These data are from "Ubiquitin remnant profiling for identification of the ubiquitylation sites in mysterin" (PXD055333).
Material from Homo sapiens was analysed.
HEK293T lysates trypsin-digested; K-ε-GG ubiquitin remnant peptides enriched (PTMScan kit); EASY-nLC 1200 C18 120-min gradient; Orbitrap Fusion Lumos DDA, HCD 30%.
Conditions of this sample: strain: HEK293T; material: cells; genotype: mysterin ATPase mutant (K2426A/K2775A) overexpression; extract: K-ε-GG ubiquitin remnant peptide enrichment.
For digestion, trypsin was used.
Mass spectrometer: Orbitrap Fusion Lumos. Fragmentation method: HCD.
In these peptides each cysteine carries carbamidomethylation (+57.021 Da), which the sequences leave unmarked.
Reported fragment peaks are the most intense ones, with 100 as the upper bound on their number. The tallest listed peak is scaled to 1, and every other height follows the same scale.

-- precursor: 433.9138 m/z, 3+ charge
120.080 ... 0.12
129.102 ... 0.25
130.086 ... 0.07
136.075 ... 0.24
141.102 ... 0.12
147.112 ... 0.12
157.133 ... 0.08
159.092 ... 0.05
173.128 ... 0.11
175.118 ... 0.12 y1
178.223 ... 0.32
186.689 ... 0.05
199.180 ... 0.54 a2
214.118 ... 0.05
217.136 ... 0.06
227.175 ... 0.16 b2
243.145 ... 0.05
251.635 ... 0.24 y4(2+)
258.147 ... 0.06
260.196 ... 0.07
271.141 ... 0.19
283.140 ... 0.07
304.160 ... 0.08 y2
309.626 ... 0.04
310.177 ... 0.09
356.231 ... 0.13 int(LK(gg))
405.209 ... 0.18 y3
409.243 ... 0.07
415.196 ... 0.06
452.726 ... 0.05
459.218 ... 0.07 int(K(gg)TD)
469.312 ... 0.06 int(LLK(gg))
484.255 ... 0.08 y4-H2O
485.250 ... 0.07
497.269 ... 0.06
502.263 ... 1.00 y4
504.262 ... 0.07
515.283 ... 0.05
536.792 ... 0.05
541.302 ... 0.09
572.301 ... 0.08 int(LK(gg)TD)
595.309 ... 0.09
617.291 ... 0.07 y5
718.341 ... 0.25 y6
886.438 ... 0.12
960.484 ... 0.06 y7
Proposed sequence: LLLK(gg)TDPTER (almost certain, 99%)
Modified residues: a diglycine remnant of ubiquitin on K4
Chemical formula: C56H98N16O19
Error: +0.1 ppm
Bonds covered: 8 of 9
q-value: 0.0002
Protein match: MAP kinase-activated protein kinase 3 (MAPKAPK3, Q16644)
Organism: Homo sapiens
Observed mass: 1298.720 Da
Order not shown by the fragments: none